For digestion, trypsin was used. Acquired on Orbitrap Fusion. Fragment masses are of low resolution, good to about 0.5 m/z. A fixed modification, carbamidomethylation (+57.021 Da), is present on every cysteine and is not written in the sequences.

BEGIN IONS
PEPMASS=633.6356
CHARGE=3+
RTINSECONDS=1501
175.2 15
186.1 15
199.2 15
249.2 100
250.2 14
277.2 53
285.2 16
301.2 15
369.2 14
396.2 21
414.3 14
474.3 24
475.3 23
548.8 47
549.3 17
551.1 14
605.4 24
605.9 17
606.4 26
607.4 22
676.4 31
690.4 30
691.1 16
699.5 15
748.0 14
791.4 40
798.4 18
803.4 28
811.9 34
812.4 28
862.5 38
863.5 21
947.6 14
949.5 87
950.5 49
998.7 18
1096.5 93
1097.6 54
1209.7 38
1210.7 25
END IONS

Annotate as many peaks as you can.
175.2,y(1)+
249.2,a(2)+
277.2,b(2)+
285.2,y(2)-H2O+
396.2,y(7)++
474.3,y(4)+
548.8,y(10)++
605.4,y(11)++
676.4,y(6)+
690.4,b(6)+ or y(13)++
791.4,y(7)+
803.4,b(7)+
811.9,y(15)++
862.5,y(8)+
863.5,y(8)+ isotope
949.5,y(9)+
950.5,y(9)+ isotope
1096.5,y(10)+
1097.6,y(10)+ isotope
1209.7,y(11)+
1210.7,y(11)+ isotope

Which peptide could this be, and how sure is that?
FEENGLIFSADSDNGKR - 99%

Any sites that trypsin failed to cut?
1 missed, following K16.

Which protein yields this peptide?
CTP synthase (pyrG, A9A2A4), residues 475 to 491.

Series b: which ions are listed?
b2 and b7.

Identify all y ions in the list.
y1, y4, y6, y7, y8, y9, y10, y11 and y15.